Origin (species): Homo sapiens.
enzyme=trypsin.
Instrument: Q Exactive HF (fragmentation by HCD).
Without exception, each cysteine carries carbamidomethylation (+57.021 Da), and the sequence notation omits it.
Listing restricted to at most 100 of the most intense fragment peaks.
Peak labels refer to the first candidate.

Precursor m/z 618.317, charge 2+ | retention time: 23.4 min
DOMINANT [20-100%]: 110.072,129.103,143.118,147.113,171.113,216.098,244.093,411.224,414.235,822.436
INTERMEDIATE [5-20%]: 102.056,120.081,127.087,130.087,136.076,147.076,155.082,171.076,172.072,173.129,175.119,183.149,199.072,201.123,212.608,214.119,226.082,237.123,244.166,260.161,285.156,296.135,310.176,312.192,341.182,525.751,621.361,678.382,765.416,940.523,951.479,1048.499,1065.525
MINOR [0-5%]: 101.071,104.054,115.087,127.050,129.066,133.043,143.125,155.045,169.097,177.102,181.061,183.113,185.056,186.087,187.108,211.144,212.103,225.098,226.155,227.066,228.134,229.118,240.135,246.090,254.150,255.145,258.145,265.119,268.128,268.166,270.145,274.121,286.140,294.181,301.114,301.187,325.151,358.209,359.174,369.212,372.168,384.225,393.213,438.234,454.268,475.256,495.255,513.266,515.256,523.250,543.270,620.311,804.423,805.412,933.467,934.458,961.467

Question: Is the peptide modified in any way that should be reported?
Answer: No reportable modification.

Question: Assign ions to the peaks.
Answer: y1 +K 147.113, y2 +Y 310.176, y3 +T 411.224, y5 +PI 621.361, y6 +G 678.382, y7 +S 765.416, y8 +G 822.436, y9 +E 951.479, y10 +N 1065.525, b2 +AV 171.113, b3 +N 285.156, y1-18 129.103, y1-17 130.087, y3-18 393.213, y8-18 804.423, y8-17 805.412, y9-18 933.467, y9-17 934.458, y10-17 1048.499, b3-17 268.128, a2 143.118, internal GP-28 127.087, internal GP 155.082, internal PI-28 183.149, internal PI 211.144, internal VN 214.119, internal NE-28 216.098, internal NE-18 226.082, internal TY-28 237.123, internal NE 244.093, internal TY 265.119, internal GPI 268.166, internal PIT-18 294.181, internal NEG 301.114, internal PIT 312.192, internal GPIT 369.212, internal PITY 475.256, imm E 102.056, imm Y 136.076

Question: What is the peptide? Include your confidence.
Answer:
#1 AVNEGSGPITYK | 99%

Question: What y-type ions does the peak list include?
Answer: y1, y2, y3, y5, y6, y7, y8, y9 and y10.

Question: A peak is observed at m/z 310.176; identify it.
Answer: Assignment for m/z 310.176: y2, i.e. the last 2 residues (YK), charge 1+.

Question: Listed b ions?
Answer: b2 and b3.